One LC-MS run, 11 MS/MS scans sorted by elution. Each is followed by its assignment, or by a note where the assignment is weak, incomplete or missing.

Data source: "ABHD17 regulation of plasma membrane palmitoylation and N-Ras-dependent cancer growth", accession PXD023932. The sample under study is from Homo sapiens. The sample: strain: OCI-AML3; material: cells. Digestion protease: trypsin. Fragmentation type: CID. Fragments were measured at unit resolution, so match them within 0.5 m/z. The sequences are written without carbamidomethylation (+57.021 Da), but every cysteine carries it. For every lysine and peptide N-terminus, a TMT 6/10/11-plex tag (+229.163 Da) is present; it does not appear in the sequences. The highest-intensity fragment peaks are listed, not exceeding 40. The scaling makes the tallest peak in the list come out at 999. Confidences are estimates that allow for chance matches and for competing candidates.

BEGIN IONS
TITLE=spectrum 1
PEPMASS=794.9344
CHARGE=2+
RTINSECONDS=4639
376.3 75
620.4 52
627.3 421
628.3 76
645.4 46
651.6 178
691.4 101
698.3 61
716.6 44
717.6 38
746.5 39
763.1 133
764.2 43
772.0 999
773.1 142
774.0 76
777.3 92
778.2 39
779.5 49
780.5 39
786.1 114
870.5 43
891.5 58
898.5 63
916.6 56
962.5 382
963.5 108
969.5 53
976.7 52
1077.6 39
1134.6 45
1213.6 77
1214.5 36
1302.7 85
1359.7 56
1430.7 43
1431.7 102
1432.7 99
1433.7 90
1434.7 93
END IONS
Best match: GEGENEAVTPK - 0.55
Annotated peaks: y1 at 376.3; b5-H2O at 698.3; b5 at 716.6; precursor-H2O++ at 786.1; b7-H2O at 898.5; b7 at 916.6; y7-H2O at 969.5; b10 at 1213.6; b10 M+1 at 1214.5; y10 at 1302.7

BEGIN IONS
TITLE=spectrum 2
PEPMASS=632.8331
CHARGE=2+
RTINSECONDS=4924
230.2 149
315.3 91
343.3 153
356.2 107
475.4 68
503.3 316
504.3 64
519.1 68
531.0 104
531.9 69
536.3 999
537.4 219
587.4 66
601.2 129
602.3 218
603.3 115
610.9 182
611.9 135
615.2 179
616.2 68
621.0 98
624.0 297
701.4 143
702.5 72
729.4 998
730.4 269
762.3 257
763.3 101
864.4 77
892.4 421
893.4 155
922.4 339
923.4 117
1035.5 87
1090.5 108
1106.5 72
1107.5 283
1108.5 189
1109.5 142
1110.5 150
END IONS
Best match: LCPEYPTR - 0.99
Annotated peaks: a1 at 315.3; b1 at 343.3; y3-NH3 at 356.2; a2 at 475.4; b2 at 503.3; b2 M+1 at 504.3; y4 at 536.3; y4 M+1 at 537.4; precursor-H2O++ at 624.0; a4 at 701.4; b4 at 729.4; b4 M+1 at 730.4; y6 at 762.3; y6 M+1 at 763.3; a5 at 864.4; b5 at 892.4; b5 M+1 at 893.4; y7 at 922.4; y7 M+1 at 923.4; b7 at 1090.5

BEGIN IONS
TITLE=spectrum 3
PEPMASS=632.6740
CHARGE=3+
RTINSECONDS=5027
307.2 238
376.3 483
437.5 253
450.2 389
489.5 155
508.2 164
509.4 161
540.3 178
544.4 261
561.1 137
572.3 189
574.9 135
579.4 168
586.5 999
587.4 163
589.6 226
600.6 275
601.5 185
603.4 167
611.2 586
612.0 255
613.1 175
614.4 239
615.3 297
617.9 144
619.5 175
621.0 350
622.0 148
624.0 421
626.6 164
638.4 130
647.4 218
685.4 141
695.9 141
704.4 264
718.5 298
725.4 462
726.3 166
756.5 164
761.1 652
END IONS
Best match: AHAESPPCVDNLK - 0.99
Annotated peaks: y1 at 376.3; y2 or y6++ at 489.5; b8++ at 540.3; y8++ at 586.5; y3 at 603.4; b4 at 638.4; b10++ at 647.4; b11++ at 704.4; y4 at 718.5; b5 at 725.4; b5 M+1 at 726.3; b12++ at 761.1

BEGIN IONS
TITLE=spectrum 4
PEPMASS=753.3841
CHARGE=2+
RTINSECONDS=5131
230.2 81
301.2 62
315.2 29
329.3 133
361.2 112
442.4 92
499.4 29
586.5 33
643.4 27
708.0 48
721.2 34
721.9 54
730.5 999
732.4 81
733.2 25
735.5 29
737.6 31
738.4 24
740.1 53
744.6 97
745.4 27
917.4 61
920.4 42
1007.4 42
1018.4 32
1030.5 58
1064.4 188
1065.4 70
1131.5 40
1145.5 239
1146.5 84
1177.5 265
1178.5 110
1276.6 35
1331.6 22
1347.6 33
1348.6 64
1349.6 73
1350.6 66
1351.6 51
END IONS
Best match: VLGSDTNCSAPR - 0.90
Annotated peaks: a1 at 301.2; b1 at 329.3; b2 at 442.4; b3 at 499.4; b4 at 586.5; precursor-H2O++ at 744.6; y8 at 920.4; y9 at 1007.4; y10 at 1064.4; y10 M+1 at 1065.4; b9-H2O at 1145.5; y11 at 1177.5; y11 M+1 at 1178.5; b11 at 1331.6

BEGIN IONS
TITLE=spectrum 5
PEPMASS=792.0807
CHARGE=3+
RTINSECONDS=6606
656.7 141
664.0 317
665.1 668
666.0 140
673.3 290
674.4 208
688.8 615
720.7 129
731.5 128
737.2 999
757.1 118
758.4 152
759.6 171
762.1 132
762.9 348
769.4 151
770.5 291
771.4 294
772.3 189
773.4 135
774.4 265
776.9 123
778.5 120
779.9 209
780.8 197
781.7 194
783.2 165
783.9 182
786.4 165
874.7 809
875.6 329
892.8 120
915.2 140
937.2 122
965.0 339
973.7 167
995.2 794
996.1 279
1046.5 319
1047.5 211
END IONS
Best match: SEVQIPYPLSENNQVQSGR - 0.90
Annotated peaks: y12++ at 665.1; b4 at 673.3; b11++ at 737.2; b5-NH3 at 769.4; b5 at 786.4; b14++ at 915.2; y17++ or b15++ at 965.0; b7 at 1046.5; b7 M+1 at 1047.5

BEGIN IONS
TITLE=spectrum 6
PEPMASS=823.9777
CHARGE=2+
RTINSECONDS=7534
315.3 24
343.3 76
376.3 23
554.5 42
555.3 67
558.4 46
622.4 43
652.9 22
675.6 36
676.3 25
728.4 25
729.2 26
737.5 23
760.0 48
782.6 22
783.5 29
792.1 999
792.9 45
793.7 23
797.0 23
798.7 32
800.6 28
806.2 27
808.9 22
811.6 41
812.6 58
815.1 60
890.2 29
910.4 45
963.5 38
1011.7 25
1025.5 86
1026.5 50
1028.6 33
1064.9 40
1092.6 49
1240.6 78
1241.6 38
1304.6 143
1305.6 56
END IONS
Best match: IPDEIIDM[Oxidation]VK - 0.99
Annotated peaks: a1 at 315.3; b1 at 343.3; y1 at 376.3; b3 at 555.3; y3 at 622.4; y9++ at 652.9; b6 at 910.4; y6 at 963.5; b7 at 1025.5; b7 M+1 at 1026.5; y7 at 1092.6; y9 at 1304.6; y9 M+1 at 1305.6

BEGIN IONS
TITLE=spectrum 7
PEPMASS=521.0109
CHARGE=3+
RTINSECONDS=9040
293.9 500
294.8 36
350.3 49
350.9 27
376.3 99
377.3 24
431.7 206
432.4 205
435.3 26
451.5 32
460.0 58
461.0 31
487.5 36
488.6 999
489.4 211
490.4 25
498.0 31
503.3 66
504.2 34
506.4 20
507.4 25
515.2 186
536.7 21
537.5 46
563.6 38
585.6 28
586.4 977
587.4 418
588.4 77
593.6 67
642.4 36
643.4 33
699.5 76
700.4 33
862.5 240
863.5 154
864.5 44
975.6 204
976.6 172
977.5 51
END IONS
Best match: ITIAAYLPLK - 0.99
Annotated peaks: y3++ at 293.9; y1 at 376.3; y1 M+1 at 377.3; y5++ or b6++ at 431.7; b7++ at 488.6; precursor-H2O+++ at 515.2; y3 at 586.4; y3 M+1 at 587.4; y5 or b6 at 862.5; b7 at 975.6

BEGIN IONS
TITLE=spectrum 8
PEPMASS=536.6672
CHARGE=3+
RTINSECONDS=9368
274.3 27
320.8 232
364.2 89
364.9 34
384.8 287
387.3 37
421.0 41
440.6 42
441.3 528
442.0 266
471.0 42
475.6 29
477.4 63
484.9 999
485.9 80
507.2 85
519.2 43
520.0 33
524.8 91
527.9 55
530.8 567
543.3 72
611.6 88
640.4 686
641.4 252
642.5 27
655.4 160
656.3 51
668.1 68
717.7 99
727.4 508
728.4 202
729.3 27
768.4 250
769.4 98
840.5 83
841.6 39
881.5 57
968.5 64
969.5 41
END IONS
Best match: APWALLSPGVLVR - 0.99
Annotated peaks: y2 at 274.3; y6++ at 320.8; y7++ at 364.2; b5++ at 384.8; y3 at 387.3; y8++ at 421.0; b6++ at 441.3; y9++ at 477.4; b7++ at 484.9; b8-H2O++ or b8-NH3++ at 524.8; precursor-H2O+++ at 530.8; y5 at 543.3; b10++ at 611.6; y6 at 640.4; y6 M+1 at 641.4; b4 at 655.4; b4 M+1 at 656.3; b11++ at 668.1; b12++ at 717.7; y7 at 727.4; y7 M+1 at 728.4; b5 at 768.4; b5 M+1 at 769.4; y8 at 840.5; y8 M+1 at 841.6; b6 at 881.5; b7 at 968.5; b7 M+1 at 969.5

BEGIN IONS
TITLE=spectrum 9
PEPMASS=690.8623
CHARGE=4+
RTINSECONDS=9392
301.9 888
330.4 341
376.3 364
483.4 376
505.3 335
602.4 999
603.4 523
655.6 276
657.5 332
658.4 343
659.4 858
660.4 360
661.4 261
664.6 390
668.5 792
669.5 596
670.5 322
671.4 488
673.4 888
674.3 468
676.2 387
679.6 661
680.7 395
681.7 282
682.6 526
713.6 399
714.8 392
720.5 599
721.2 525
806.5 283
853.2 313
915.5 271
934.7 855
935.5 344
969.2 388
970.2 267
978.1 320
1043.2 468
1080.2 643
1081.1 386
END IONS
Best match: LLFSQGCNWIQQYSFGPEK - 0.90
Annotated peaks: y1 at 376.3; y2 at 505.3; y3 at 602.4; y4 at 659.4; y4 M+1 at 660.4; b9++ at 668.5; y10++ at 713.6; y5 at 806.5; b12++ at 853.2; b13++ at 934.7; b14++ at 978.1; b16++ at 1080.2

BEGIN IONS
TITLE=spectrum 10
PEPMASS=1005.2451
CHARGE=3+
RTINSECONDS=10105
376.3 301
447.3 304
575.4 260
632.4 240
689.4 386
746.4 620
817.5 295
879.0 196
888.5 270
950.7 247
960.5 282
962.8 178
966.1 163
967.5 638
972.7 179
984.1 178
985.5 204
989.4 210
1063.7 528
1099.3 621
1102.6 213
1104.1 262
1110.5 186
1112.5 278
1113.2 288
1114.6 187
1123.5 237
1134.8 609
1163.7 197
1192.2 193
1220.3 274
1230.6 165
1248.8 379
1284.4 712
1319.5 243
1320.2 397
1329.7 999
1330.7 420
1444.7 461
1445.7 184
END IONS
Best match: APFPLYALQVDPSTGLLIAAGGGGAAK - 0.99
Annotated peaks: y1 at 376.3; y2 at 447.3; y4 at 575.4; y5 at 632.4; y6 at 689.4; y7 at 746.4; y8 at 817.5; y9 at 888.5; b16++ at 950.7; b7 at 989.4; b18++ at 1063.7; b19++ at 1099.3; b8 at 1102.6; y11 at 1114.6; b20++ at 1134.8; b23++ at 1220.3; b9 at 1230.6; b24++ at 1248.8; b25++ at 1284.4; b26++ at 1320.2; b10 at 1329.7; b10 M+1 at 1330.7; b11 at 1444.7; b11 M+1 at 1445.7

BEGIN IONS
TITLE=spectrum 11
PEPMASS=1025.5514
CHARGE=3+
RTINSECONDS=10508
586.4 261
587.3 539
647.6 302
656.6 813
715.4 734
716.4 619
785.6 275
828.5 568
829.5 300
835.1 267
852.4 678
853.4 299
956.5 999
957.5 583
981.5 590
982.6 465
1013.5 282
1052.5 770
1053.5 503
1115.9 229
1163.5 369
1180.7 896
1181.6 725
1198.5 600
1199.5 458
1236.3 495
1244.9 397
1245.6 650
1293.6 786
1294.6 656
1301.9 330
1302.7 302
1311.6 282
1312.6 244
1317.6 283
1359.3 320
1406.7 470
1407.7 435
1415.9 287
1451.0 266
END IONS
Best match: LEDQLQGGQLEEVILQAEHELNLAR - 0.99
Annotated peaks: y5 at 586.4; b3 at 587.3; y6 at 715.4; b12++ at 785.6; b5 at 828.5; b5 M+1 at 829.5; b13++ at 835.1; y7 at 852.4; y7 M+1 at 853.4; b6 at 956.5; b6 M+1 at 957.5; y8 at 981.5; y8 M+1 at 982.6; b7 at 1013.5; y9 at 1052.5; y9 M+1 at 1053.5; b9 at 1198.5; b9 M+1 at 1199.5; y22++ at 1244.9; y11 at 1293.6; y11 M+1 at 1294.6; b21++ at 1301.9; b10 at 1311.6; b10 M+1 at 1312.6; y12 at 1406.7; y12 M+1 at 1407.7; b24++ at 1451.0